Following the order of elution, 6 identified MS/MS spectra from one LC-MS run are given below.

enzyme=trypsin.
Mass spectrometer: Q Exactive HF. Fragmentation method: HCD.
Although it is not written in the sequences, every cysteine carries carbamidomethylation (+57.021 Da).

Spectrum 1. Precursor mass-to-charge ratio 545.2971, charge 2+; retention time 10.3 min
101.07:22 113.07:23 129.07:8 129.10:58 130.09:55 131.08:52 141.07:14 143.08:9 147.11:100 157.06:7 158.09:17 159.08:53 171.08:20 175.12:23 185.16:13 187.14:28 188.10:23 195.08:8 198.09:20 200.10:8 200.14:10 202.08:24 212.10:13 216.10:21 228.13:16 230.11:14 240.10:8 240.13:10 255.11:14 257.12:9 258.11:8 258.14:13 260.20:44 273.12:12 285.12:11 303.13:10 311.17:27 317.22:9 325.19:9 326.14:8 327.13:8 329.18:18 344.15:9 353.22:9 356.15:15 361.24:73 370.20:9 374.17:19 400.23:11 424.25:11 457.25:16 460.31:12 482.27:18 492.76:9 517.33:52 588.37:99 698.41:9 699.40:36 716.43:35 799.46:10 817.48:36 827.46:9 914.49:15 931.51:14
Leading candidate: ASNTQAGVTIK
Match probability: 0.99
Neutral mass: 1088.580 Da | Order not shown by the fragments: A1-S2
Peak annotations:
101.07 22 imm. Q
113.07 23 unassigned
129.07 8 internal-AG
129.10 58 y(1)-18
130.09 55 y(1)-17
131.08 52 a(2)
141.07 14 b(2)-18
143.08 9 unassigned
147.11 100 y(1)
157.06 7 unassigned
158.09 17 unassigned
159.08 53 b(2)
171.08 20 unassigned
175.12 23 unassigned
185.16 13 unassigned
187.14 28 unassigned
188.10 23 internal-NT-28
195.08 8 unassigned
198.09 20 internal-NT-18
200.10 8 internal-QA
200.14 10 unassigned
202.08 24 internal-SN
212.10 13 internal-TQ-18
216.10 21 internal-NT
228.13 16 internal-AGV
230.11 14 internal-TQ
240.10 8 unassigned
240.13 10 internal-GVT-18
255.11 14 b(3)-18
257.12 9 internal-QAG
258.11 8 unassigned
258.14 13 internal-GVT
260.20 44 y(2)
273.12 12 b(3)
285.12 11 internal-SNT-18
303.13 10 internal-SNT
311.17 27 unassigned
317.22 9 unassigned
325.19 9 unassigned
326.14 8 internal-NTQ-18
327.13 8 unassigned
329.18 18 internal-AGVT
344.15 9 internal-NTQ
353.22 9 unassigned
356.15 15 b(4)-18
361.24 73 y(3)
370.20 9 unassigned
374.17 19 b(4)
400.23 11 y(8)-18^2
424.25 11 unassigned
457.25 16 y(9)-18^2
460.31 12 y(4)
482.27 18 unassigned
492.76 9 unassigned
517.33 52 y(5)
588.37 99 y(6)
698.41 9 unassigned
699.40 36 y(7)-17
716.43 35 y(7)
799.46 10 y(8)-18
817.48 36 y(8)
827.46 9 unassigned
914.49 15 y(9)-17
931.51 14 y(9)

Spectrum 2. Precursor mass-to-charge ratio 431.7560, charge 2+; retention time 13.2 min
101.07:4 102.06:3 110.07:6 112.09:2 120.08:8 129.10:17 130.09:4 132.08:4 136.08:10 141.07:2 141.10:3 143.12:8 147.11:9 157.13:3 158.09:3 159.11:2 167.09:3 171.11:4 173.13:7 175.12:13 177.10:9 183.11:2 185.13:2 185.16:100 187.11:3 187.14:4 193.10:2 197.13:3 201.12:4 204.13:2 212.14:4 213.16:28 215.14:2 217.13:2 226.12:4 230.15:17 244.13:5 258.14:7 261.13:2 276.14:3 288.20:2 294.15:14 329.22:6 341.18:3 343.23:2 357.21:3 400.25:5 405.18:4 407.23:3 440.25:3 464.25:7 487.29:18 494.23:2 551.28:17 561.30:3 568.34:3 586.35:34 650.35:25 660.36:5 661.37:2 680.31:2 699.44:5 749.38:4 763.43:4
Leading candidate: VIVSGLM(+15.99)K
Match probability: 0.99
Neutral mass: 861.497 Da | Order not shown by the fragments: none
Peak annotations:
101.07 4 unassigned
102.06 3 unassigned
110.07 6 unassigned
112.09 2 unassigned
120.08 8 unassigned
129.10 17 y(1)-18
130.09 4 y(1)-17
132.08 4 unassigned
136.08 10 unassigned
141.07 2 unassigned
141.10 3 unassigned
143.12 8 internal-GL-28
147.11 9 y(1)
157.13 3 unassigned
158.09 3 unassigned
159.11 2 internal-VS-28
167.09 3 unassigned
171.11 4 internal-GL
173.13 7 unassigned
175.12 13 unassigned
177.10 9 unassigned
183.11 2 unassigned
185.13 2 unassigned
185.16 100 a(2)
187.11 3 internal-VS
187.14 4 unassigned
193.10 2 unassigned
197.13 3 unassigned
201.12 4 unassigned
204.13 2 unassigned
212.14 4 unassigned
213.16 28 b(2)
215.14 2 unassigned
217.13 2 unassigned
226.12 4 internal-VSG-18
230.15 17 y(2)-64
244.13 5 internal-VSG
258.14 7 internal-SGL
261.13 2 internal-LM(+15.99)
276.14 3 y(2)-18
288.20 2 unassigned
294.15 14 y(2)
329.22 6 unassigned
341.18 3 unassigned
343.23 2 y(3)-64
357.21 3 internal-IVSG
400.25 5 y(4)-64
405.18 4 internal-SGLM(+15.99)
407.23 3 y(3)
440.25 3 unassigned
464.25 7 y(4)
487.29 18 y(5)-64
494.23 2 unassigned
551.28 17 y(5)
561.30 3 unassigned
568.34 3 unassigned
586.35 34 y(6)-64
650.35 25 y(6)
660.36 5 unassigned
661.37 2 unassigned
680.31 2 unassigned
699.44 5 y(7)-64
749.38 4 unassigned
763.43 4 y(7)

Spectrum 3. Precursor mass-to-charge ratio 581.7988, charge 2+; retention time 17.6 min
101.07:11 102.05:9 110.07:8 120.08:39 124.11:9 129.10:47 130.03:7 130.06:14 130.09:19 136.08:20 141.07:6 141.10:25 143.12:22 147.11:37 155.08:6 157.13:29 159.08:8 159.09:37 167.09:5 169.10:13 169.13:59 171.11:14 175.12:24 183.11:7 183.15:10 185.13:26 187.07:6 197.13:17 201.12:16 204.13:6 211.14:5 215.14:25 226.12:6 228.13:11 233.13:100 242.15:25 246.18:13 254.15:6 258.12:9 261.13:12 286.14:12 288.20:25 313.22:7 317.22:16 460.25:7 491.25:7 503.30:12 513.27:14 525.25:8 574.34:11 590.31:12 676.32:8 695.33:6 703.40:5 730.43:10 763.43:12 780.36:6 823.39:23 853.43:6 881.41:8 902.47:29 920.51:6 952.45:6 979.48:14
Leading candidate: M(+15.99)IGDGVAWAVK
Match probability: 0.99
Neutral mass: 1161.583 Da | Order not shown by the fragments: M1-I2, G3-D4, G5-V6
Peak annotations:
101.07 11 unassigned
102.05 9 unassigned
110.07 8 unassigned
120.08 39 unassigned
124.11 9 unassigned
129.10 47 y(1)-18
130.03 7 unassigned
130.06 14 unassigned
130.09 19 y(1)-17
136.08 20 unassigned
141.07 6 unassigned
141.10 25 unassigned
143.12 22 unassigned
147.11 37 y(1)
155.08 6 unassigned
157.13 29 unassigned
159.08 8 unassigned
159.09 37 imm. W
167.09 5 unassigned
169.10 13 unassigned
169.13 59 unassigned
171.11 14 unassigned
175.12 24 unassigned
183.11 7 unassigned
183.15 10 unassigned
185.13 26 unassigned
187.07 6 unassigned
197.13 17 b(2)-64
201.12 16 unassigned
204.13 6 unassigned
211.14 5 unassigned
215.14 25 unassigned
226.12 6 unassigned
228.13 11 internal-GVA
233.13 100 a(2)
242.15 25 unassigned
246.18 13 y(2)
254.15 6 b(3)-64
258.12 9 unassigned
261.13 12 b(2)
286.14 12 internal-IGD
288.20 25 unassigned
313.22 7 unassigned
317.22 16 y(3)
460.25 7 unassigned
491.25 7 unassigned
503.30 12 y(4)
513.27 14 unassigned
525.25 8 unassigned
574.34 11 y(5)
590.31 12 unassigned
676.32 8 unassigned
695.33 6 unassigned
703.40 5 unassigned
730.43 10 y(7)
763.43 12 unassigned
780.36 6 unassigned
823.39 23 unassigned
853.43 6 unassigned
881.41 8 unassigned
902.47 29 y(9)
920.51 6 unassigned
952.45 6 unassigned
979.48 14 unassigned

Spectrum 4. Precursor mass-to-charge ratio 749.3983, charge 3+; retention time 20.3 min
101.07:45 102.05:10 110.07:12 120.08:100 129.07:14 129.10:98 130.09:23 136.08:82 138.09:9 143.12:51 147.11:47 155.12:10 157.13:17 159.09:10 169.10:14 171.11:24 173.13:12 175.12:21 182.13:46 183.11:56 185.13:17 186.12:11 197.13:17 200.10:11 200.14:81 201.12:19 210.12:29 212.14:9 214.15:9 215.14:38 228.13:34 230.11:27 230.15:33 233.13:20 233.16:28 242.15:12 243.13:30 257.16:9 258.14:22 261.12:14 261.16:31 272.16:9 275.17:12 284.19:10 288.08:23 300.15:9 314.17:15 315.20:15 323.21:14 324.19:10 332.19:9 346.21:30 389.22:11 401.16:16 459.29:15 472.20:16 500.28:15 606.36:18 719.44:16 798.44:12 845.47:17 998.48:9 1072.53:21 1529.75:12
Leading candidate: QVLFTKPYYDNSALFIAQK
Match probability: 0.90
Neutral mass: 2245.173 Da | Order not shown by the fragments: Q1-V2, L3-K6, P7-A13
Peak annotations:
101.07 45 a(1)
102.05 10 unassigned
110.07 12 unassigned
120.08 100 imm. F
129.07 14 unassigned
129.10 98 y(1)-18
130.09 23 y(1)-17
136.08 82 imm. Y
138.09 9 y(2)^2
143.12 51 unassigned
147.11 47 y(1)
155.12 10 unassigned
157.13 17 internal-AL-28
159.09 10 unassigned
169.10 14 unassigned
171.11 24 unassigned
173.13 12 unassigned
175.12 21 unassigned
182.13 46 unassigned
183.11 56 unassigned
185.13 17 internal-AL
186.12 11 unassigned
197.13 17 unassigned
200.10 11 internal-AQ
200.14 81 a(2)
201.12 19 unassigned
210.12 29 b(2)-18
212.14 9 unassigned
214.15 9 unassigned
215.14 38 unassigned
228.13 34 b(2)
230.11 27 unassigned
230.15 33 y(4)^2
233.13 20 internal-PY-28
233.16 28 internal-LF-28
242.15 12 unassigned
243.13 30 unassigned
257.16 9 y(2)-18
258.14 22 y(2)-17
261.12 14 internal-PY
261.16 31 internal-LF
272.16 9 internal-SAL
275.17 12 y(2)
284.19 10 unassigned
288.08 23 unassigned
300.15 9 unassigned
314.17 15 unassigned
315.20 15 unassigned
323.21 14 b(3)-18
324.19 10 b(3)-17
332.19 9 internal-ALF
346.21 30 y(3)
389.22 11 internal-KPY
401.16 16 unassigned
459.29 15 y(4)
472.20 16 unassigned
500.28 15 unassigned
606.36 18 y(5)
719.44 16 y(6)
798.44 12 unassigned
845.47 17 unassigned
998.48 9 unassigned
1072.53 21 unassigned
1529.75 12 y(13)

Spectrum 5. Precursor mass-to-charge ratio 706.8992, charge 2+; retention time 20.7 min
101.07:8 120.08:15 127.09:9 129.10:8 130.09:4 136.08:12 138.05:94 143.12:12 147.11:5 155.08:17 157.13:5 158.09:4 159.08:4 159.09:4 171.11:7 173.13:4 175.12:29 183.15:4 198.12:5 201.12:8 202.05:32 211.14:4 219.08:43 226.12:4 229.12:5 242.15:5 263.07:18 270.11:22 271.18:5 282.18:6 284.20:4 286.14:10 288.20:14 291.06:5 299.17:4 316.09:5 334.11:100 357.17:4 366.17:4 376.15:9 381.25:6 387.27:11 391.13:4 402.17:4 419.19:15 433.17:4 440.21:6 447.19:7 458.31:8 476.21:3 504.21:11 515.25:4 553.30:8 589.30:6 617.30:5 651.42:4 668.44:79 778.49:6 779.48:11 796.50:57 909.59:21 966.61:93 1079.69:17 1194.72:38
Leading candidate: AM(+15.99)DLGIQPLAVIR
Match probability: 0.99
Neutral mass: 1411.784 Da | Order not shown by the fragments: A1-M2, P8-L9
Peak annotations:
101.07 8 imm. Q
120.08 15 unassigned
127.09 9 unassigned
129.10 8 unassigned
130.09 4 unassigned
136.08 12 unassigned
138.05 94 unassigned
143.12 12 internal-LG-28
147.11 5 unassigned
155.08 17 b(2)-64
157.13 5 unassigned
158.09 4 y(1)-17
159.08 4 unassigned
159.09 4 unassigned
171.11 7 internal-LG
173.13 4 unassigned
175.12 29 y(1)
183.15 4 internal-PL-28
198.12 5 internal-QP-28
201.12 8 internal-DL-28
202.05 32 unassigned
211.14 4 internal-PL
219.08 43 b(2)
226.12 4 internal-QP
229.12 5 internal-DL
242.15 5 internal-IQ
263.07 18 internal-M(+15.99)D
270.11 22 b(3)-64
271.18 5 y(2)-17
282.18 6 internal-PLA
284.20 4 internal-LGI
286.14 10 internal-DLG
288.20 14 y(2)
291.06 5 unassigned
299.17 4 internal-GIQ
316.09 5 b(3)-18
334.11 100 b(3)
357.17 4 unassigned
366.17 4 unassigned
376.15 9 internal-M(+15.99)DL
381.25 6 internal-PLAV
387.27 11 y(3)
391.13 4 unassigned
402.17 4 unassigned
419.19 15 a(4)
433.17 4 internal-M(+15.99)DLG
440.21 6 b(5)-64
447.19 7 b(4)
458.31 8 y(4)
476.21 3 a(5)
504.21 11 b(5)
515.25 4 unassigned
553.30 8 b(6)-64
589.30 6 a(6)
617.30 5 b(6)
651.42 4 y(6)-17
668.44 79 y(6)
778.49 6 unassigned
779.48 11 y(7)-17
796.50 57 y(7)
909.59 21 y(8)
966.61 93 y(9)
1079.69 17 y(10)
1194.72 38 y(11)

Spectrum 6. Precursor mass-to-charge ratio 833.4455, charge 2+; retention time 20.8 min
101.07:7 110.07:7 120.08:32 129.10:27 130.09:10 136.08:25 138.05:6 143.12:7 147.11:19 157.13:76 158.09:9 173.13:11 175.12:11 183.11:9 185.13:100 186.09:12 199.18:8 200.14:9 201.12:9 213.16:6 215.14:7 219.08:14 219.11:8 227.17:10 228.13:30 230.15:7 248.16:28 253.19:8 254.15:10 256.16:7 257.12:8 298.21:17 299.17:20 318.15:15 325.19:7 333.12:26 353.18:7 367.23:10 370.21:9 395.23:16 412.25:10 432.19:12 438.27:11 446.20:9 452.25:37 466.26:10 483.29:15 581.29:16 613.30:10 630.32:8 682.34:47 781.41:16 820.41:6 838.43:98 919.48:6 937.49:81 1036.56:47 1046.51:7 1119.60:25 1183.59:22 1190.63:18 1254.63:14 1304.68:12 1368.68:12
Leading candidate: ALLNAM(+15.99)VVGVTEGFTK
Match probability: 0.99
Neutral mass: 1664.876 Da | Order not shown by the fragments: A1-L2
Peak annotations:
101.07 7 unassigned
110.07 7 unassigned
120.08 32 imm. F
129.10 27 y(1)-18
130.09 10 y(1)-17
136.08 25 unassigned
138.05 6 unassigned
143.12 7 unassigned
147.11 19 y(1)
157.13 76 a(2)
158.09 9 internal-NA-28
173.13 11 internal-VT-28
175.12 11 unassigned
183.11 9 internal-VT-18
185.13 100 b(2)
186.09 12 internal-NA
199.18 8 internal-LL-28
200.14 9 internal-LN-28
201.12 9 internal-VT
213.16 6 unassigned
215.14 7 unassigned
219.08 14 internal-AM(+15.99)
219.11 8 unassigned
227.17 10 internal-LL
228.13 30 internal-LN
230.15 7 y(2)-18
248.16 28 y(2)
253.19 8 unassigned
254.15 10 unassigned
256.16 7 internal-VVG
257.12 8 unassigned
298.21 17 b(3)
299.17 20 internal-LNA
318.15 15 internal-AM(+15.99)V
325.19 7 unassigned
333.12 26 internal-NAM(+15.99)
353.18 7 unassigned
367.23 10 unassigned
370.21 9 unassigned
395.23 16 y(3)
412.25 10 b(4)
432.19 12 internal-NAM(+15.99)V
438.27 11 unassigned
446.20 9 internal-LNAM(+15.99)
452.25 37 y(4)
466.26 10 b(5)-17
483.29 15 b(5)
581.29 16 y(5)
613.30 10 b(6)-17
630.32 8 b(6)
682.34 47 y(6)
781.41 16 y(7)
820.41 6 y(8)-18
838.43 98 y(8)
919.48 6 y(9)-18
937.49 81 y(9)
1036.56 47 y(10)
1046.51 7 unassigned
1119.60 25 y(11)-64
1183.59 22 y(11)
1190.63 18 y(12)-64
1254.63 14 y(12)
1304.68 12 y(13)-64
1368.68 12 y(13)